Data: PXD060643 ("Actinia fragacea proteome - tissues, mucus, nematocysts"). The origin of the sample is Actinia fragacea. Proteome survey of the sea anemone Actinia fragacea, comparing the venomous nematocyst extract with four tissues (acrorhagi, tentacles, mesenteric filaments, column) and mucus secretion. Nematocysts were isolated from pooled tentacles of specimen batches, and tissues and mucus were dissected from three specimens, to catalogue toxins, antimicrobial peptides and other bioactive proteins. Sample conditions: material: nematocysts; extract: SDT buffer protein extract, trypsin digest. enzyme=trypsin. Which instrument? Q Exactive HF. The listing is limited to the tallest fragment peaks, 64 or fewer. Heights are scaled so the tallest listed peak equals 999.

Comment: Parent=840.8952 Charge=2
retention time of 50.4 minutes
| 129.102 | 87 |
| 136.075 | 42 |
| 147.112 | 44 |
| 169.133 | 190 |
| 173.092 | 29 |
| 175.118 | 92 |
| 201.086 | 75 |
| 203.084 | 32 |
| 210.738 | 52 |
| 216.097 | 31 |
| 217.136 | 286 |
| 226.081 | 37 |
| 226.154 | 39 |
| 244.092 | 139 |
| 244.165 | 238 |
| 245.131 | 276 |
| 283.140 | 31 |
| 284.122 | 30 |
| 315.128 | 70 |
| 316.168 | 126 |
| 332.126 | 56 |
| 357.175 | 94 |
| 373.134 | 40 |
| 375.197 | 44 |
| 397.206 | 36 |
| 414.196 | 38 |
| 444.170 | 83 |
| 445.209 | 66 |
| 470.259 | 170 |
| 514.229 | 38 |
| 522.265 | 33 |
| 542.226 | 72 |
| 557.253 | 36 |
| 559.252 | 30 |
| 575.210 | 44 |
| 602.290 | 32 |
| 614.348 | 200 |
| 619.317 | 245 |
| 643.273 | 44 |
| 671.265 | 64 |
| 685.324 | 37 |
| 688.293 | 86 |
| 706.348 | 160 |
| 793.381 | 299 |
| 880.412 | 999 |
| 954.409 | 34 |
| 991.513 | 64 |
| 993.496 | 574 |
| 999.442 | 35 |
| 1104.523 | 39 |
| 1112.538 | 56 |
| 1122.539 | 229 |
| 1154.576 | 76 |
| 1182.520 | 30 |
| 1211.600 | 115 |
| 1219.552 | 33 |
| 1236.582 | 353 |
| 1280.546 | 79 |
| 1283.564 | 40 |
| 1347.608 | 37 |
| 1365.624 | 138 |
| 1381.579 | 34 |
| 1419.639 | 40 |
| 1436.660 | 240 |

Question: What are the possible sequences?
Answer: LMAENEISSSPFAER (99%)

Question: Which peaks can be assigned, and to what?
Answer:
mz,ion
173.09,internal-AE-CO
175.12,y(1)
201.09,internal-AE
203.08,internal-MA
216.10,internal-EN-CO
217.14,a(2)
226.08,internal-EN-H2O
244.09,internal-EN
245.13,b(2)
315.13,internal-AEN
316.17,b(3)
332.13,internal-MAE
357.18,internal-NEI
373.13,internal-ENE
375.20,y(3)
444.17,internal-AENE
445.21,b(4)
522.27,y(4)
542.23,b(5)-NH3
559.25,b(5)
602.29,y(5)-NH3
619.32,y(5)
671.27,b(6)-NH3
688.29,b(6)
706.35,y(6)
793.38,y(7)
880.41,y(8)
993.50,y(9)
1104.52,y(10)-H2O
1122.54,y(10)
1219.55,y(11)-NH3
1236.58,y(11)
1347.61,y(12)-H2O
1365.62,y(12)
1419.64,y(13)-NH3
1436.66,y(13)
Likely interfering peptide: GLNELYGHDLVPEPK (2+), giving y(1) 147.11, y(2) 244.17, b(4) 414.20, y(4) 470.26, y(9) 991.51, b(10) 1112.54, y(10) 1154.58, b(11) 1211.60